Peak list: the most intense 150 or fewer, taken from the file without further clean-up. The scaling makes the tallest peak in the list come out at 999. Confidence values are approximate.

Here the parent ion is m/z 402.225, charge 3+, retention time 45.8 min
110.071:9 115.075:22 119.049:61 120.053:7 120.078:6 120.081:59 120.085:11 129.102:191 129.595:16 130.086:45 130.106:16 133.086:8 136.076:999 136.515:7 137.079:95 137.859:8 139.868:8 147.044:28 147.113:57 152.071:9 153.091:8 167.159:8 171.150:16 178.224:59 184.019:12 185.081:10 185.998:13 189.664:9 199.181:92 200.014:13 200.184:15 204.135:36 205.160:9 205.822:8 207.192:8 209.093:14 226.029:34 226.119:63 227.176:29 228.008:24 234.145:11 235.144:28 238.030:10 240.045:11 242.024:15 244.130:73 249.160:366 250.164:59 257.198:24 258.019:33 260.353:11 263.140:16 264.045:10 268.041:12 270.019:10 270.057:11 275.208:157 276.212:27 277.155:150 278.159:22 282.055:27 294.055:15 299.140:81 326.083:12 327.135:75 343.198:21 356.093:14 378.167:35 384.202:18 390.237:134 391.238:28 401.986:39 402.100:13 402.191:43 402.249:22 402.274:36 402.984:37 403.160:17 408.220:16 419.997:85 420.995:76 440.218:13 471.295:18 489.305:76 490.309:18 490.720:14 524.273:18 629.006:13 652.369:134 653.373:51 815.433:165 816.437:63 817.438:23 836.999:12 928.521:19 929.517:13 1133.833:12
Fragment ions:
147.113	y1
275.208	y2
489.305	y4
652.369	y5
408.220	y6^2+
928.521	y7
277.155	b2
390.237	b3
815.433	b6
129.102	y1-18
130.086	y1-17
257.198	y2-18
129.595	y2-17^2+
471.295	y4-18
249.160	a2
199.181	int. II-28
227.176	int. II
235.144	int. YV-28
244.130	int. DK
263.140	int. YV
299.140	int. YY-28
327.135	int. YY
343.198	int. VDK
378.167	int. YVD
440.218	int. IYY
136.076	imm(Y)
130.106	y1-18 isotope
137.079	imm(Y) isotope
200.184	int. II-28 isotope
250.164	a2 isotope
276.212	y2 isotope
278.159	b2 isotope
391.238	b3 isotope
490.309	y4 isotope
653.373	y5 isotope
816.437	b6 isotope
817.438	b6 2nd isotope
929.517	y7 isotope
First choice: YIIYYVDKK - confident
Mods: none
Intensity explained: 74%
Bonds covered: 7 of 8
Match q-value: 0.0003
Protein: Dynein heavy chain, putative (PBANKA_0214000, A0A509ADV1)
Species: Plasmodium berghei
Residues whose order the peaks leave open: Y1-I2

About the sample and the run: The sample was prepared from Plasmodium berghei ANKA. Sample conditions: strain: ANKA. The protease here was trypsin. Measured on Orbitrap Fusion Lumos.